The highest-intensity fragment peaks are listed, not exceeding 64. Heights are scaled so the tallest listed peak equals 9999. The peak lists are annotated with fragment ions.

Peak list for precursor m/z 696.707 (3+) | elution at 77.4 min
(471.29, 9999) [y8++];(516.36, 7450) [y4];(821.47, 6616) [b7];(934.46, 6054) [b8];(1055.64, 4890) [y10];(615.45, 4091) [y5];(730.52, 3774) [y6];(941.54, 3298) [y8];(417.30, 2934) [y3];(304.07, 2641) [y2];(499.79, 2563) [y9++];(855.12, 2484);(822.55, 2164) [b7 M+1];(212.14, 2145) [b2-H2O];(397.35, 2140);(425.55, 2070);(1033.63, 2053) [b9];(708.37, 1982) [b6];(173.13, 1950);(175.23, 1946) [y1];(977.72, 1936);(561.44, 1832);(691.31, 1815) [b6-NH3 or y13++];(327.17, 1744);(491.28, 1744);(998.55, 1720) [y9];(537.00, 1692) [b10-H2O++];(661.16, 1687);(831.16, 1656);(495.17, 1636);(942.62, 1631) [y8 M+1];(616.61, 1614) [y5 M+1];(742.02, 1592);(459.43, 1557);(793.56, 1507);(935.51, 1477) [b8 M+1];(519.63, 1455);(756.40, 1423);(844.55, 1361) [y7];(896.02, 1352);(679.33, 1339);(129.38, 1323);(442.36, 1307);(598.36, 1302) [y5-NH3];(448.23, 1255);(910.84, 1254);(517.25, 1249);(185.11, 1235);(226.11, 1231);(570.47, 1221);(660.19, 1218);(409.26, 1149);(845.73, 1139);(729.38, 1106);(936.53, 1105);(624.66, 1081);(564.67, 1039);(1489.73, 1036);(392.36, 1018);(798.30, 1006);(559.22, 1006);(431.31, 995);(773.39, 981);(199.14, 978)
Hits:
1. DNVEHLLLVGGPNDVVIER (prob. 0.99)
Formula: C91H150N26O30 | Matched intensity: 58% | Bond coverage: 13 of 18 | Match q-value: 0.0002 | Protein: Flagellar biosynthesis protein FliO (KEC54_14715, A0AAX3W8U3) | Residues: 107-125 | Organism: Methylorubrum extorquens | Measured neutral mass: 2087.099 Da | Residues whose order the peaks leave open: D1-L6

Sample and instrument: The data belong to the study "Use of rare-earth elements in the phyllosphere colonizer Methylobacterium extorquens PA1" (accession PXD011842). Species: Methylorubrum extorquens PA1. Conditions of this sample: strain: PA1; material: bacterial cells. Protein digestion was performed with trypsin. Spectra were recorded on Orbitrap Fusion using HCD fragmentation. Fragment tolerance: 0.5 m/z.